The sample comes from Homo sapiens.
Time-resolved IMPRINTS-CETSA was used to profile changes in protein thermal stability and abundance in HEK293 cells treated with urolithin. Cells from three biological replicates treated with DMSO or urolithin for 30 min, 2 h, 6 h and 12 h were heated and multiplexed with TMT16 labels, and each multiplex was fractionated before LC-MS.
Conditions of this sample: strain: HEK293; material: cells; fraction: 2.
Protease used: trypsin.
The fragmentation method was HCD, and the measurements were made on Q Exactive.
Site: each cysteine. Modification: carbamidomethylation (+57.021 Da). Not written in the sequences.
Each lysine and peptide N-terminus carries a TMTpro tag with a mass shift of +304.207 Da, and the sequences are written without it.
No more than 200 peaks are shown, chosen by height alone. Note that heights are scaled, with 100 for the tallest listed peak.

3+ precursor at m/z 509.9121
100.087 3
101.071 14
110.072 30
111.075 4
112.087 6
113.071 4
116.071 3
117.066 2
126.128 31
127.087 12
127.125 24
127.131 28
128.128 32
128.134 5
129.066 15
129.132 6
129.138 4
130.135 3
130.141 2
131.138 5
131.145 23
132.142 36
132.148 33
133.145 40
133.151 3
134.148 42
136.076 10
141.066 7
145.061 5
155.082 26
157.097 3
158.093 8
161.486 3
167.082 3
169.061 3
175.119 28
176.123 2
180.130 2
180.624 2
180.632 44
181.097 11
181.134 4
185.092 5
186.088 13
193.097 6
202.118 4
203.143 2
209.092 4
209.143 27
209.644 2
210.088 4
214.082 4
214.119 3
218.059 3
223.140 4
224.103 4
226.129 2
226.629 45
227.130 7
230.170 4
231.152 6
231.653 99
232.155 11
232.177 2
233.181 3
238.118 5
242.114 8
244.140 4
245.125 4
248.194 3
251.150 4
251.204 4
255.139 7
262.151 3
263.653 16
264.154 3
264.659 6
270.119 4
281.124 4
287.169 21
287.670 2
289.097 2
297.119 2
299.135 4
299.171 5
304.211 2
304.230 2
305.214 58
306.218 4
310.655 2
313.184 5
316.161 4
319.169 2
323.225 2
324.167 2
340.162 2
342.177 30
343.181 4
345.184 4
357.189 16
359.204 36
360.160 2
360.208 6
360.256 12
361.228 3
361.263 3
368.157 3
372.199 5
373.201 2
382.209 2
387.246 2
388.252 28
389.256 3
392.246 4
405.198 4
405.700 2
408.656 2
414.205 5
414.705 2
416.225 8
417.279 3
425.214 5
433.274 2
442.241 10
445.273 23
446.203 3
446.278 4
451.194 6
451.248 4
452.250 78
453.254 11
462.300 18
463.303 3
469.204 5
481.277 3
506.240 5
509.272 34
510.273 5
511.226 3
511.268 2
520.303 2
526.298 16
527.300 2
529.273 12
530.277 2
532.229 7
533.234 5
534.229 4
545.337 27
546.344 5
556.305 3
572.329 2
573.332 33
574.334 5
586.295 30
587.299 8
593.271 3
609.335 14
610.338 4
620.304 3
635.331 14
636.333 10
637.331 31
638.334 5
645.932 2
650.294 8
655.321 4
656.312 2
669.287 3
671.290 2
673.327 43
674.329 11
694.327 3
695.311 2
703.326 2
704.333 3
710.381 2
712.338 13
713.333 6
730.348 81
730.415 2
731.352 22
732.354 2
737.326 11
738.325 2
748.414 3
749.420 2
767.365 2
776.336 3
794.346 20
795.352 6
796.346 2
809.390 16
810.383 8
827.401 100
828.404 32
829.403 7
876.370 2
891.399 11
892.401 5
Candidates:
- M(ox)GQPGSGSM(ox)PSR	99%
Formula: C54[13C]7H103N17[15N]2O22S2
Theoretical neutral mass: 1526.7142 Da
Precursor error: +0.2 ppm
Bond coverage: 10 of 11
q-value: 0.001
Protein: Ataxin-2 (ATXN2, Q99700)
Residues: 516-527
Organism: Homo sapiens
Peak assignments: 101.071: imm Q; 112.087: imm R-NH3; 126.128: tag reporter; 127.125: tag reporter; 127.131: tag reporter; 128.128: tag reporter; 128.134: tag reporter; 129.132: tag reporter; 129.138: tag reporter; 130.135: tag reporter; 130.141: tag reporter; 131.138: tag reporter; 131.145: tag reporter; 132.142: tag reporter; 132.148: tag reporter; 133.145: tag reporter; 133.151: tag reporter; 134.148: tag reporter; 158.093: y1-NH3; 175.119: y1; 176.123: y1+i; 224.103: internal PGS-H2O; 242.114: internal PGS; 244.140: y2-H2O; 245.125: y2-NH3; 262.151: y2; 299.135: internal PGSG; 305.214: tag ion; 306.218: tag ion+i; 340.162: internal GQPG; 342.177: y3-NH3; 343.181: y3-NH3+i; 359.204: y3; 360.160: y7-H2O^2; 360.208: y3+i; 414.205: y9-CH4SO^2; 414.705: y9-CH4SO^2+i; 442.241: y4-CH4SO; 445.273: b2-CH4SO; 446.203: y9^2; 446.278: b2-CH4SO+i; 452.250: b1; 453.254: b1+i; 481.277: a2; 506.240: y4; 529.273: y5-CH4SO; 530.277: y5-CH4SO+i; 573.332: b3-CH4SO; 574.334: b3-CH4SO+i; 586.295: y6-CH4SO; 587.299: y6-CH4SO+i; 593.271: y5; 609.335: a3; 610.338: a3+i; 620.304: b3-NH3; 637.331: b3; 638.334: b3+i; 650.294: y6; 673.327: y7-CH4SO; 674.329: y7-CH4SO+i; 730.348: y8-CH4SO; 731.352: y8-CH4SO+i; 732.354: y8-CH4SO+2i; 737.326: y7; 738.325: y7+i; 776.336: y8-H2O; 794.346: y8; 795.352: y8+i; 827.401: y9-CH4SO; 828.404: y9-CH4SO+i; 829.403: y9-CH4SO+2i; 891.399: y9; 892.401: y9+i